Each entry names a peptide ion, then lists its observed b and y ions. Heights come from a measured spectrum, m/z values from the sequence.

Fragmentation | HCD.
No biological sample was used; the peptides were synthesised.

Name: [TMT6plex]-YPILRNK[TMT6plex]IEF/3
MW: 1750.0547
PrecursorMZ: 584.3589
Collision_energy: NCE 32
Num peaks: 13
166.086 7 y1
295.129 2 y2
393.234 40 b1
436.781 11 b5²⁺
490.286 2 b2
493.803 3 b6²⁺
574.853 5 y7²⁺
603.370 38 b3
679.922 100 y9²⁺
716.454 13 b4
765.471 6 y4
793.495 2 b9²⁺
879.514 12 y5

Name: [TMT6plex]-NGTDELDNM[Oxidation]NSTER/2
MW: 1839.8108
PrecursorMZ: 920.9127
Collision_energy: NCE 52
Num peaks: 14
175.119 98 y1
304.162 31 y2
344.213 51 b1
401.235 20 b2
405.209 18 y3
492.241 9 y4
502.282 17 b3
606.284 13 y5
617.309 100 b4
670.275 3 y11²⁺
746.352 49 b5
859.436 3 b6
974.463 11 b7
1088.506 3 b8

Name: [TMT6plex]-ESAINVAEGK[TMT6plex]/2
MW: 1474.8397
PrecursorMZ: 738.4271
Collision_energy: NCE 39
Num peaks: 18
359.213 74 b1
376.276 30 y1
433.297 100 y2
446.245 58 b2
517.282 93 b3
562.340 36 y3
630.366 49 b4
633.377 58 y4
732.445 21 y5
744.409 68 b5
843.477 31 b6
846.488 34 y6
914.514 19 b7
959.572 13 y7
1030.609 8 y8
1043.557 16 b8
1100.578 4 b9
1117.641 15 y9

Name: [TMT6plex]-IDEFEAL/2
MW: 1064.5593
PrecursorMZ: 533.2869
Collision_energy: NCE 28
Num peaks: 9
132.102 31 y1
203.139 41 y2
332.182 1 y3
343.254 2 b1
458.281 6 b2
587.324 43 b3
734.392 49 b4
863.435 100 b5
934.472 37 b6

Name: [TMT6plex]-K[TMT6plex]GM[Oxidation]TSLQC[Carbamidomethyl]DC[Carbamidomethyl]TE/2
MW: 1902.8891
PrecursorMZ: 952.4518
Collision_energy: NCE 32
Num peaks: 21
148.060 3 y1
249.108 16 y2
409.139 21 y3
524.166 3 y4
546.828 19 b6²⁺
587.428 22 b1
610.857 39 b7²⁺
644.450 4 b2
684.196 16 y5
690.873 18 b8²⁺
748.386 100 b9²⁺
791.485 6 b3
812.255 9 y6
828.401 37 b10²⁺
878.925 25 b11²⁺
892.533 4 b4
925.339 3 y7
979.565 9 b5
1092.649 12 b6
1220.707 13 b7
1495.765 3 b9

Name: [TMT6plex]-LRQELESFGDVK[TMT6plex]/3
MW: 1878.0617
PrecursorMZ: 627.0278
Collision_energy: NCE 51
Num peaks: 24
250.181 33 b2²⁺
314.211 11 b3²⁺
324.200 1 y4²⁺
343.254 54 b1
376.276 100 y1
378.732 61 b4²⁺
435.274 11 b5²⁺
475.344 78 y2
499.355 53 b2
499.795 25 b6²⁺
543.311 5 b7²⁺
590.371 14 y3
627.414 7 b3
645.356 2 b9²⁺
647.393 30 y4
702.870 5 b10²⁺
756.457 28 b4
794.461 6 y5
869.541 7 b5
881.493 7 y6
998.583 11 b6
1085.615 3 b7
1289.705 2 b9
1404.732 6 b10

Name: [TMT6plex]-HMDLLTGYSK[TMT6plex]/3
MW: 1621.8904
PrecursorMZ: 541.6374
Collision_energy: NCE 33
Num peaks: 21
249.638 1 b2²⁺
307.152 73 b3²⁺
313.689 6 y3²⁺
363.694 60 b4²⁺
367.229 10 b1
376.276 30 y1
392.724 2 y5²⁺
420.236 11 b5²⁺
463.308 100 y2
470.760 7 b6²⁺
498.270 6 b2
499.271 12 b7²⁺
613.297 71 b3
626.371 34 y3
683.393 65 y4
726.381 70 b4
784.440 44 y5
839.465 22 b5
897.524 3 y6
940.512 2 b6
997.534 7 b7

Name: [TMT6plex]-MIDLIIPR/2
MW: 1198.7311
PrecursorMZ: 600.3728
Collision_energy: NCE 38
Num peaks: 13
175.119 24 y1
272.172 48 y2
361.211 32 b1
385.256 8 y3
474.295 12 b2
498.340 6 y4
589.322 100 b3
611.424 100 y5
702.406 78 b4
726.451 15 y6
815.490 73 b5
839.535 19 y7
928.574 23 b6

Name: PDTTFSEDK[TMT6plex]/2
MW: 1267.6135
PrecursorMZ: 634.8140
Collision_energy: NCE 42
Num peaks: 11
213.087 100 b2
314.135 33 b3
376.276 100 y1
415.182 4 b4
491.303 39 y2
620.345 25 y3
707.377 63 y4
854.446 26 y5
955.493 8 y6
1056.541 5 y7
1171.568 3 y8

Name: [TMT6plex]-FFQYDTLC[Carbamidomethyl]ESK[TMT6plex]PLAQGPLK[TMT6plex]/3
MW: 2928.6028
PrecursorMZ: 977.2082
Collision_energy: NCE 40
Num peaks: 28
376.276 96 y1
377.239 100 b1
386.250 6 y5²⁺
524.307 57 b2
586.413 54 y3
643.434 86 y4
652.366 63 b3
705.466 4 y9²⁺
748.982 4 y10²⁺
771.493 19 y5
813.503 2 y11²⁺
815.429 18 b4
842.530 30 y6
893.518 3 y12²⁺
930.456 65 b5
939.479 10 b11²⁺
955.614 8 y7
988.005 3 b12²⁺
1000.584 3 y14²⁺
1031.504 24 b6
1044.547 4 b13²⁺
1052.667 43 y8
1080.066 2 b14²⁺
1139.630 1 y16²⁺
1144.588 15 b7
1304.618 5 b8
1433.661 6 b9
1520.693 6 b10

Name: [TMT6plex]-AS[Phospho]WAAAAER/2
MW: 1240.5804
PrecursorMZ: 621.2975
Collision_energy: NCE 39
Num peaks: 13
175.119 100 y1
301.207 33 b1
304.162 6 y2
375.199 7 y3
446.236 9 y4
468.206 3 b2
517.273 12 y5
588.310 15 y6
654.285 1 b3
725.322 6 b4
774.389 15 y7
796.359 6 b5
867.396 2 b6

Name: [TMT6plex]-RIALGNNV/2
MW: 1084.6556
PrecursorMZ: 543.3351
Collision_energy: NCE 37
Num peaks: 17
118.086 38 y1
232.129 74 y2
342.242 19 b4²⁺
346.172 9 y3
370.753 26 b5²⁺
386.271 64 b1
403.194 5 y4
427.774 100 b6²⁺
484.796 62 b7²⁺
499.355 13 b2
516.278 4 y5
570.393 24 b3
683.477 15 b4
700.399 2 y7
740.498 16 b5
854.541 26 b6
968.584 4 b7

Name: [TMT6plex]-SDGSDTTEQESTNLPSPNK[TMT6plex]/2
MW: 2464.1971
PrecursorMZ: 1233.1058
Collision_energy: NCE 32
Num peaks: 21
317.202 5 b1
376.276 16 y1
432.229 37 b2
576.283 3 b4
587.371 53 y3
674.403 9 y4
691.310 29 b5
771.456 100 y5
792.357 6 b6
884.540 15 y6
893.405 6 b7
998.583 8 y7
1022.448 12 b8
1099.631 5 y8
1150.506 4 b9
1186.663 8 y9
1279.549 9 b10
1315.706 2 y10
1366.581 3 b11
1581.671 5 b13
1694.755 5 b14